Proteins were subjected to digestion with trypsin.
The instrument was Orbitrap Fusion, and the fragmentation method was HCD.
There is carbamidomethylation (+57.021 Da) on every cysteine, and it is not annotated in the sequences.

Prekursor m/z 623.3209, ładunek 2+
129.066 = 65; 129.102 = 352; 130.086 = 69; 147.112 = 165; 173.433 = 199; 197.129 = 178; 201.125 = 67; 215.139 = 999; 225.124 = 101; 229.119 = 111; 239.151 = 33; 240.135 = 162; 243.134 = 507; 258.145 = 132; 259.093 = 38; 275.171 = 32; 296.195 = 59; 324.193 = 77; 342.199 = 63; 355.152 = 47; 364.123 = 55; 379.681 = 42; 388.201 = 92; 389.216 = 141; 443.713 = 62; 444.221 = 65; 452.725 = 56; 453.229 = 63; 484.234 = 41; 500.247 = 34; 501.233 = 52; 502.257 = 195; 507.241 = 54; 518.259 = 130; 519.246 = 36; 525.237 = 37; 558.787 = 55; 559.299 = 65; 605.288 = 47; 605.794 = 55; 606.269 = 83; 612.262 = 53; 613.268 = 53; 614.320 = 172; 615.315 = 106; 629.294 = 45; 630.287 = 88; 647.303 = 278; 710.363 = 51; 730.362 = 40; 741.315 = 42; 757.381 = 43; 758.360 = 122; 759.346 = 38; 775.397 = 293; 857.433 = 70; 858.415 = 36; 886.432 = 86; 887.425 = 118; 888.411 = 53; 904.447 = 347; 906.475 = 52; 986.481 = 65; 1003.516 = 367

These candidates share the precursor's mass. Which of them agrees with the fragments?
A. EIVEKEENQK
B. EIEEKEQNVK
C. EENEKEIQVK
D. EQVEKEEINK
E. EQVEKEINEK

Candidate A, EIVEKEENQK.

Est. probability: 99%
Labelled peaks:
215.139 a2
243.134 b2
1003.516 y8
129.102 y1-H2O
904.447 y7
775.397 y6
647.303 y5
502.257 y8^2+
614.320 p-H2O^2+
147.112 y1
389.216 y3
258.145 y2-NH3
518.259 y4
758.360 y6-NH3
887.425 y7-NH3
229.119 int VE
225.124 b2-H2O
388.201 y6^2+
886.432 y7-H2O
324.193 b3-H2O
857.433 b7
130.086 y1-NH3
201.125 int VE-CO
986.481 y8-NH3
342.199 b3
453.229 b4-H2O
443.713 y7-H2O^2+
452.725 y7^2+
558.787 y9^2+
501.233 y4-NH3
710.363 b6-H2O
629.294 y5-H2O
757.381 y6-H2O
379.681 y6-NH3^2+
259.093 int EE
500.247 y4-H2O
275.171 y2